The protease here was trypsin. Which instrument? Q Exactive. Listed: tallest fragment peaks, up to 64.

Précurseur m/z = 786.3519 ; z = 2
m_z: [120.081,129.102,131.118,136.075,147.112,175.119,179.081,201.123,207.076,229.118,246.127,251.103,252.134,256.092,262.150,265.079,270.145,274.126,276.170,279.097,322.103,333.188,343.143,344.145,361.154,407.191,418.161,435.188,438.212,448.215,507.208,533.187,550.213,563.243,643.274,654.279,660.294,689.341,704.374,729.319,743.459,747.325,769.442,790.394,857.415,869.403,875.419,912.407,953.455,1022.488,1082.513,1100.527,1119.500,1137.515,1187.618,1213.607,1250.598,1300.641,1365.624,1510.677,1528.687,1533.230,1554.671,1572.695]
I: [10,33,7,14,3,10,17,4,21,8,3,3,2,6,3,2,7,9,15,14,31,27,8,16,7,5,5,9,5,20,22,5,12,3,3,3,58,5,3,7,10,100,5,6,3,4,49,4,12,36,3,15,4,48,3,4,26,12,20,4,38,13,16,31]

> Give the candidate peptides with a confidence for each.
[+43.0058]-YDLDFKSPDDASR (very likely)

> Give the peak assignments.
120.08 [immonium F]; 136.08 [immonium Y]; 175.12 [y1]; 179.08 [a1]; 201.12 [int. DL-CO]; 207.08 [b1]; 229.12 [int. DL]; 262.15 [y2]; 276.17 [int. FK]; 322.10 [b2]; 333.19 [y3]; 344.15 [int. DLD]; 407.19 [a3]; 435.19 [b3]; 438.21 [y8^2+]; 448.22 [y4]; 550.21 [b4]; 563.24 [y5]; 660.29 [y6]; 729.32 [y7-H2O]; 747.33 [y7]; 857.42 [y8-H2O]; 875.42 [y8]; 912.41 [b7]; 1022.49 [y9]; 1119.50 [y10-H2O]; 1137.52 [y10]; 1250.60 [y11]; 1365.62 [y12]

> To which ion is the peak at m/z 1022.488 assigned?
The peak at m/z 1022.488 is y9: the last 9 residues (FKSPDDASR), charge 1+.

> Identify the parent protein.
Alpha-enolase (Eno1, P04764), residues 257 to 269 (shared; other genes: 2).